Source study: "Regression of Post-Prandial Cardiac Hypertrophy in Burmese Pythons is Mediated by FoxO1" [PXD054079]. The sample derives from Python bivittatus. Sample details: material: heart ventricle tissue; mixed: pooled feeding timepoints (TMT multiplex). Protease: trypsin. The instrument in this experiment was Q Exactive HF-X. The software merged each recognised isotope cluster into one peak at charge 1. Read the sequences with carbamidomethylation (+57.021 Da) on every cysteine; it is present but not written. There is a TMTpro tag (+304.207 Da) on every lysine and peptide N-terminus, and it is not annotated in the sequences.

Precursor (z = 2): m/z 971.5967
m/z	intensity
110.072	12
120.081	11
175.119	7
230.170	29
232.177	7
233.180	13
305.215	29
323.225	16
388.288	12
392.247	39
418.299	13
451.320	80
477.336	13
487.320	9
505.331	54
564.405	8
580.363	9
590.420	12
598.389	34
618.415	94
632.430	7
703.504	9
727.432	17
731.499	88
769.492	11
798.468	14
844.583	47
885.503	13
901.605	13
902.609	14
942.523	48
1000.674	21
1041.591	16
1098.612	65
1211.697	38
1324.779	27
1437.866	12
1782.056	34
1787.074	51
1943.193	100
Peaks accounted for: immonium F 120.08; cleaved tag 305.22; b1 392.25; y1 451.32; a2 477.34; b2-H2O 487.32; b2 505.33; a3 590.42; y2 598.39; b3 618.42; a4 703.50; y3 727.43; b4 731.50; y4 798.47; b5 844.58; y5 885.50; b6 901.61; b6 isotope 902.61; y6 942.52; b7 1000.67; y7 1041.59; y8 1098.61; y9 1211.70; y10 1324.78; y11 1437.87
Sequence: SIIIIGVGSAEFK
Est. probability: 99%
Modified residues: only the fixed ones
Formula: C78[13C]14H154N16[15N]4O24
Mass error: -0.4 ppm
Explained intensity: 71%
Cleavages seen: 12 of 12
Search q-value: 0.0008
Source protein: Copine-3 (LOC103058767, A0A9F2Q4K8)
Residues: 1325-1337
Neutral mass: 1941.179 Da
Peptide ends: one end was not made by the enzyme
Stretches of unproven order: none